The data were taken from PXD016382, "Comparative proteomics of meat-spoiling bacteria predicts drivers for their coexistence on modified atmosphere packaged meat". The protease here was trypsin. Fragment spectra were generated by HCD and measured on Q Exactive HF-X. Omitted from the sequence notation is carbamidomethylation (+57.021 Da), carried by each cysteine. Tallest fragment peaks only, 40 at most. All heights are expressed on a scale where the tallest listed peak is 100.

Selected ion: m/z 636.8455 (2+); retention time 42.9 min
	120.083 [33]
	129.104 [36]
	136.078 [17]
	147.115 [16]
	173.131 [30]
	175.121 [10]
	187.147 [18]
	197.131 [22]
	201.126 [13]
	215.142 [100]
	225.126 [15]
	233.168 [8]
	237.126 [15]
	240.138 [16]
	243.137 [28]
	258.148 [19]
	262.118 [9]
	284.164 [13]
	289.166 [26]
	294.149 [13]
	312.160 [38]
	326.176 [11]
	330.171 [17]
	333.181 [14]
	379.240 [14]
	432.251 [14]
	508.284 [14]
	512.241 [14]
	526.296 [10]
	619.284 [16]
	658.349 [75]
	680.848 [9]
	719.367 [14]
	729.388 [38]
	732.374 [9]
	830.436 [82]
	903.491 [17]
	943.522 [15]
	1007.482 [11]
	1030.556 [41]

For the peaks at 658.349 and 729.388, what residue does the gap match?
The separation is 71.039, consistent with alanine (A) at residue mass 71.037.

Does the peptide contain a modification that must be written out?
No modification to report.

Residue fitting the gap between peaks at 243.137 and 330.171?
Between the peaks lies a gap of 87.034, matching serine (S), for which the residue mass is 87.032.

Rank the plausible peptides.
ELSITAPEVADK, firm

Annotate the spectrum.
147.115  y1
333.181  y3
432.251  y4
658.349  y6
729.388  y7
830.436  y8
943.522  y9
1030.556  y10
243.137  b2
330.171  b3
129.104  y1-H2O
225.126  b2-H2O
312.160  b3-H2O
526.296  b5-H2O
215.142  a2
173.131  internal-LS-CO
201.126  internal-LS
326.176  internal-PEV
512.241  internal-PEVAD